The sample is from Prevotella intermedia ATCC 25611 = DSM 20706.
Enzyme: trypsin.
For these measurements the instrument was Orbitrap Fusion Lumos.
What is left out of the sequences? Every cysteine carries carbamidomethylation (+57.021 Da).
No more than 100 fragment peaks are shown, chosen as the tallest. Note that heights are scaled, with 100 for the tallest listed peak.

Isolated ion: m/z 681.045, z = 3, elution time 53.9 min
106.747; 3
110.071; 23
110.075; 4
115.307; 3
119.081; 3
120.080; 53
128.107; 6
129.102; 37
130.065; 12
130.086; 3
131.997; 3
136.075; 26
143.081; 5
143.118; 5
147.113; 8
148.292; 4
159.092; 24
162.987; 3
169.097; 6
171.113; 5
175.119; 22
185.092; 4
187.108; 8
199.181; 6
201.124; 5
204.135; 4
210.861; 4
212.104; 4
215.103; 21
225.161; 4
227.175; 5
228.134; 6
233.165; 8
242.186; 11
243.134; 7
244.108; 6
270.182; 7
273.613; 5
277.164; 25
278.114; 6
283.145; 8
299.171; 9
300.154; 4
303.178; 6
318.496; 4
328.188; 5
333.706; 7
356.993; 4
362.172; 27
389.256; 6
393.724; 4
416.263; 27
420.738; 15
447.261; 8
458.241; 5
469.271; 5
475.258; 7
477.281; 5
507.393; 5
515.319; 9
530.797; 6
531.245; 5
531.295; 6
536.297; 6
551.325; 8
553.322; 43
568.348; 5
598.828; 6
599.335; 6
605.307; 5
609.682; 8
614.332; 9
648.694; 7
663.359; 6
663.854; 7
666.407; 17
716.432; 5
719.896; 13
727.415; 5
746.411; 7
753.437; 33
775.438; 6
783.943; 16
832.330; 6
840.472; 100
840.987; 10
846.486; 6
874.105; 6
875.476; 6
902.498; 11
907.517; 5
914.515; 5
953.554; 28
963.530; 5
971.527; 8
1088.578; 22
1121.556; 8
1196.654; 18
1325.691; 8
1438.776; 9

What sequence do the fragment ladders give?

The precursor at m/z 681.045, charge 3+, has a neutral mass of 2040.113 Da.

y ions, from the C-terminus, starting at water plus a proton (19.018):
y1 175.119: +156.101 = R
y2 303.178: +128.059 = Q
y3 416.263: +113.085 = L/I
y4 553.322: +137.059 = H
y5 666.407: +113.085 = L/I
y6 753.437: +87.030 = S
y7 840.472: +87.035 = S
y8 953.554: +113.082 = L/I
y10 1196.654: +243.100 = maybe D + Q, or E + N, or G + W; order not shown
y11 1325.691: +129.037 = E
y12 1438.776: +113.085 = L/I
Subtract the last y ion from the whole peptide (MH+): 602.34 = a stretch of undetermined residues

b series, read from the N-terminus, starting from a proton (1.007):
b2 215.103: +214.096 = maybe D + V; order not shown
b3 362.172: +147.069 = F
b4 475.258: +113.086 = L/I
b6 716.432: +241.174 = maybe K + L/I; order not shown
b 902.498: +186.066 = maybe W, or A + D, or E + G; order not shown
b 1088.578: +186.080 = W

b 475.258 plus y 1438.776 differs from the neutral mass plus two protons by 128.09 = K
b 902.498 plus y 1196.654 differs from the neutral mass plus two protons by 57.02 = G

Combined: <214.096>FLKLEGWLSSLHLQR. These steps give only the mass of each gap. I and L are not distinguished.

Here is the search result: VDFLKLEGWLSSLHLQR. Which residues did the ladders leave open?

VD weighs 214.095, for the gap of 214.096.
The whole peptide comes to 2040.116 Da, against 2040.113 measured.

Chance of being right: 0.99
Explained peaks: 110.071 immonium H, 120.080 immonium F, 159.092 immonium W, 175.119 y(1), 187.108 a(2), 201.124 int(LS), 215.103 b(2), 242.186 int(LK), 243.134 int(LE), 244.108 int(GW), 277.164 y(4)++, 300.154 int(LEG), 303.178 y(2), 333.706 y(5)++, 362.172 b(3), 389.256 int(FLK), 416.263 y(3), 420.738 y(7)++, 447.261 a(4), 475.258 b(4), 477.281 y(8)++, 536.297 y(4)-NH3, 553.322 y(4), 598.828 y(10)++, 599.335 y(10)++ iso1, 609.682 y(15)+++, 663.359 y(11)++, 666.407 y(5), 716.432 b(6), 719.896 y(12)++, 753.437 y(6), 783.943 y(13)++, 840.472 y(7), 902.498 b(8), 953.554 y(8), 971.527 y(16)++, 1088.578 b(9), 1196.654 y(10), 1325.691 y(11), 1438.776 y(12)